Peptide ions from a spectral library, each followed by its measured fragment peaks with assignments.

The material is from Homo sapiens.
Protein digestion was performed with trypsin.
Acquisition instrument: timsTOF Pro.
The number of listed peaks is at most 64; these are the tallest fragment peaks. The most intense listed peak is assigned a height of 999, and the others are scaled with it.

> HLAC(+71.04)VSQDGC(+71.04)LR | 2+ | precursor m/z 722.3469
-----
1443.685(999) (precursor+)
1193.540(207) (y10+)
1445.818(107)
1425.667(95)
849.390(85) (y7+)
995.554(57)
1306.611(55) (y11+)
251.153(44) (b2+)
1123.500(40) (y9+ M+1)
948.461(38) (y8+)
519.269(38) (y4+)
1122.502(31) (y9+)
304.179(31) (b3-H2O+)
595.304(30) (b5+)
674.888(22)
567.305(21) (a5+)
496.232(20) (b4+)
1175.519(18) (y10-H2O+)
223.158(17) (a2+)
763.365(16)
304.169(16)
682.338(16) (b6+)
1330.653(16)
925.412(15) (b8+)
810.396(14) (b7+)
1267.604(14)
678.325(13)
762.352(12) (y6+)
833.360(11)
849.423(11)
391.203(11)
1104.509(11) (y9-H2O+)
654.314(11)
898.500(11)
663.314(10)
490.282(10)
-----
How sure: 99%